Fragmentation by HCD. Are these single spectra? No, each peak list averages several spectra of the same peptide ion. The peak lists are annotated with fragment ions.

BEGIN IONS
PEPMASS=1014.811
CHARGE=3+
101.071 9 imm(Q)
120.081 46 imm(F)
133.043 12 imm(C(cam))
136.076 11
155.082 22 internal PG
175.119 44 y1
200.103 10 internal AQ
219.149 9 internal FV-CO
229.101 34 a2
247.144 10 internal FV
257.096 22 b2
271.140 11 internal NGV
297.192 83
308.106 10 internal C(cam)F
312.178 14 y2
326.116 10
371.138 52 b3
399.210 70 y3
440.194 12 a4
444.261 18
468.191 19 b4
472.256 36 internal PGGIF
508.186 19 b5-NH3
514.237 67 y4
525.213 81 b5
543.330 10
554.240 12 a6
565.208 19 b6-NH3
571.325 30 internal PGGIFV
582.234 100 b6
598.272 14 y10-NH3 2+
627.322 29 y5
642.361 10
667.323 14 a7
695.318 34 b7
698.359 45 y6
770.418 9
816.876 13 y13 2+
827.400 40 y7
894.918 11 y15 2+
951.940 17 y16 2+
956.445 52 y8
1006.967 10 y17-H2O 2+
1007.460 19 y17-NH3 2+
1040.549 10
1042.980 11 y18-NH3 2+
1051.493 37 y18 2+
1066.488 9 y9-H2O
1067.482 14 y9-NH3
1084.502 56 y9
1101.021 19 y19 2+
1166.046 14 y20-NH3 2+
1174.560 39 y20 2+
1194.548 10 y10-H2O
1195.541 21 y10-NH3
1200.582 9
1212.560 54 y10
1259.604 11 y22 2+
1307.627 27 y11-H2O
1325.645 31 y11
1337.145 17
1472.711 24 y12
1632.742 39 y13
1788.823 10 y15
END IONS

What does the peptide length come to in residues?
27 residues long.

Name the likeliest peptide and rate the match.
C(pyrocam)LNPGGIFVAQNGVC(cam)FLQQEEAIDSHR [0.99]

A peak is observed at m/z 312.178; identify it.
The peak at m/z 312.178 comes from y2, that is, the last 2 residues (HR), charge 1+.

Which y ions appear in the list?
y1, y2, y3, y4, y5, y6, y7, y8, y9, y10, y11, y12, y13, y15, y16, y18, y19, y20 and y22.